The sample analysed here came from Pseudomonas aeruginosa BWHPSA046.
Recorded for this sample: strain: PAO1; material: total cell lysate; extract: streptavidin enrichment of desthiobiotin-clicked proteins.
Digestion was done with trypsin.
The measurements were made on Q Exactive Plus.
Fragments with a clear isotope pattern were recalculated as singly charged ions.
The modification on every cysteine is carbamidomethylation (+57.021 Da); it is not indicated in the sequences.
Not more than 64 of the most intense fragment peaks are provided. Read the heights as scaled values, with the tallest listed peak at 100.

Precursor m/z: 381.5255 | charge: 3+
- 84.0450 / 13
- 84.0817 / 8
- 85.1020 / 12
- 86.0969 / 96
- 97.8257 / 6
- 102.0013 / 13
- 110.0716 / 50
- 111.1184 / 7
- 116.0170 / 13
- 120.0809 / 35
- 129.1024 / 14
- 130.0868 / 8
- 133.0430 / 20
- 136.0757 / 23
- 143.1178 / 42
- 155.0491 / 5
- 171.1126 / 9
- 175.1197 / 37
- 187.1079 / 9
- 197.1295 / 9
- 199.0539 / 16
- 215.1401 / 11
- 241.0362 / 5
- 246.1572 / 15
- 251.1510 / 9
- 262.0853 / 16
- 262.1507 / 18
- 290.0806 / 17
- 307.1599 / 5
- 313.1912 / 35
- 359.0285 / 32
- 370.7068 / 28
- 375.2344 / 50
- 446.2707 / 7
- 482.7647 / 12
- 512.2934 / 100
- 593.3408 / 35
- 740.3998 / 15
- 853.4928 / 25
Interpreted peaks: [(175.1197, "y1"), (262.1507, "y2"), (375.2344, "y3"), (512.2934, "y4"), (313.1912, "y5 2+"), (740.3998, "y6"), (370.7068, "y6 2+"), (853.4928, "y7"), (290.0806, "b2"), (482.7647, "y8-H2O 2+"), (133.0430, "a1"), (262.0853, "a2"), (251.1510, "int(LH)"), (84.0450, "Imm-E-H2O"), (86.0969, "Imm-L/I"), (110.0716, "Imm-H")]
Peptide candidates:
1) CELDLHLSR: high
Modifications: only the fixed ones
Formula: C47H79N15O16S
Precursor mass error: -0.3 ppm
Matched intensity: 62%
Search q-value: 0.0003